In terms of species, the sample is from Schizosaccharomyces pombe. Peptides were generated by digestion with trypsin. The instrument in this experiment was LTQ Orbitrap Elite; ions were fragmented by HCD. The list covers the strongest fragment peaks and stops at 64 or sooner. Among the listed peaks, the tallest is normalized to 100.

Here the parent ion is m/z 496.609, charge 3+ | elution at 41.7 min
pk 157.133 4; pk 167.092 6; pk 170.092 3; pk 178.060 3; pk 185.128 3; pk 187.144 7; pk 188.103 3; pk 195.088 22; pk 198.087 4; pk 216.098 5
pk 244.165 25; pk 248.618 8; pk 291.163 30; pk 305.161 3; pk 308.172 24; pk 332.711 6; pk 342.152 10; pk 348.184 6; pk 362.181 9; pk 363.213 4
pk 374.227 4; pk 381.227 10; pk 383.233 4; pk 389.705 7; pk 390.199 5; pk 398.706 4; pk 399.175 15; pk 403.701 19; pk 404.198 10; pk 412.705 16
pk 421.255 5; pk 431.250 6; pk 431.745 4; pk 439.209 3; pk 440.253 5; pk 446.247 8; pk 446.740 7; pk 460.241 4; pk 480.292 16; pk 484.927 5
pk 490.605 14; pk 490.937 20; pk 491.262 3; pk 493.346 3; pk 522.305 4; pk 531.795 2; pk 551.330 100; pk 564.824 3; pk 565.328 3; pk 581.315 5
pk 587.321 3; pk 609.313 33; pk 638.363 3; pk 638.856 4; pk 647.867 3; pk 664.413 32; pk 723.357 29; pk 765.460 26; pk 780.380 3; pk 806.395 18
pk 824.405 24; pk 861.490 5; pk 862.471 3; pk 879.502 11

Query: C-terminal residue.
Lysine, K.

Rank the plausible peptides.
GHFGPINTIAVHPK
Estimated probability: 0.99

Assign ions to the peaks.
internal IA-CO = 157.133; a(2) = 167.092; internal IA = 185.128; internal NT-CO = 188.103; b(2) = 195.088; internal NT-H2O = 198.087; internal NT = 216.098; y(2) = 244.165; b(5) 2+ = 248.618; b(6) 2+ = 305.161; internal AVH = 308.172; y(6) 2+ = 332.711; b(3) = 342.152; b(7) 2+ = 362.181; y(3)-H2O = 363.213; y(7)-H2O 2+ = 374.227; y(3) = 381.227; y(7) 2+ = 383.233; b(4) = 399.175; b(8)-H2O 2+ = 403.701; b(8)-NH3 2+ = 404.198; b(8) 2+ = 412.705; internal IAVH = 421.255; y(8)-H2O 2+ = 431.250; y(8)-NH3 2+ = 431.745; internal HFGP = 439.209; y(8) 2+ = 440.253; b(9)-H2O 2+ = 460.241; y(4) = 480.292; parent-H2O 3+ = 490.605; parent-NH3 3+ = 490.937; y(5) = 551.330; y(11)-H2O 2+ = 564.824; y(11)-NH3 2+ = 565.328; a(6) = 581.315; b(6) = 609.313; y(12)-H2O 2+ = 638.363; y(12)-NH3 2+ = 638.856; y(6) = 664.413; b(7) = 723.357; y(7) = 765.460; b(8)-H2O = 806.395; b(8) = 824.405; y(8)-H2O = 861.490; y(8)-NH3 = 862.471; y(8) = 879.502

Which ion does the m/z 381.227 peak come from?
At m/z 381.227 the ion is y(3), which denotes the last 3 residues (HPK), charge 1+.